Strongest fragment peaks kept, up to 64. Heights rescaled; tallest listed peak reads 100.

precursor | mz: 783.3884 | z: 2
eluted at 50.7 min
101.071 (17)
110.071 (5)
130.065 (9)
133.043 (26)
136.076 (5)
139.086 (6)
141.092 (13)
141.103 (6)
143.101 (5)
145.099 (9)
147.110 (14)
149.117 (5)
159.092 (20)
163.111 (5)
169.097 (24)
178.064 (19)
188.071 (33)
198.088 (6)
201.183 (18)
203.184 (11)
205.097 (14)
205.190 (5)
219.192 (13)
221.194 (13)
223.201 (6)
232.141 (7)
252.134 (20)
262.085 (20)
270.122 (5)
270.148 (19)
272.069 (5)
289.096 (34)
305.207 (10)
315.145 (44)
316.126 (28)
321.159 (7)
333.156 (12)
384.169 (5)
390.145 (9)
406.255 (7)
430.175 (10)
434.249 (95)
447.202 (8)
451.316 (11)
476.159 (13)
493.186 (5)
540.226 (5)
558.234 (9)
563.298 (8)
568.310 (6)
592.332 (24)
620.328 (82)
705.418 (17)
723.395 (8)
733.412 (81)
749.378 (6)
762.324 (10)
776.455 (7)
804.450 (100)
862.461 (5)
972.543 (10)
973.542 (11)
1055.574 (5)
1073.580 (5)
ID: [+304.2054]-EWIAPATC[+57.0215]QW
How sure: firm, 99%
Close rivals: none close
PTMs: an iTRAQ 8-plex tag on the N-terminus and carbamidomethylation on C8
Formula: C65[13C]7H104N17[15N]O19S
Calculated mass: 1564.7651 Da
Bonds covered: 8 of 9
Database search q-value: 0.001
Protein match: Carboxypeptidase A2-like (C7M84_015306, A0A423U9K3)
Organism: Penaeus vannamei
Observed mass: 1564.762 Da
Termini: one end was not made by the enzyme
Peak labels:
- 101.071: Q immonium
- 133.043: C(cam) immonium
- 141.103: internal-AP-CO
- 159.092: W immonium
- 169.097: internal-AP
- 205.097: y1
- 262.085: internal-TC[+57.0215]
- 289.096: internal-C[+57.0215]Q
- 315.145: y2-H2O
- 316.126: y2-NH3
- 333.156: y2
- 390.145: internal-TC[+57.0215]Q
- 406.255: a1
- 430.175: internal-PATC[+57.0215]
- 434.249: b1
- 476.159: y3-NH3
- 493.186: y3
- 558.234: internal-PATC[+57.0215]Q
- 592.332: a2
- 620.328: b2
- 705.418: a3
- 733.412: b3
- 762.324: y6
- 776.455: a4
- 804.450: b4
- 972.543: b6
- 973.542: b6 isotope
- 1055.574: b7-H2O
- 1073.580: b7

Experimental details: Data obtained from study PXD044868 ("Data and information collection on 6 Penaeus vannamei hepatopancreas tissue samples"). The sample comes from Penaeus vannamei. Sample conditions: material: hepatopancreas; treatment: white spot syndrome virus infection; time: 12 h post infection. The proteins had been digested by trypsin. The instrument used was Q Exactive HF.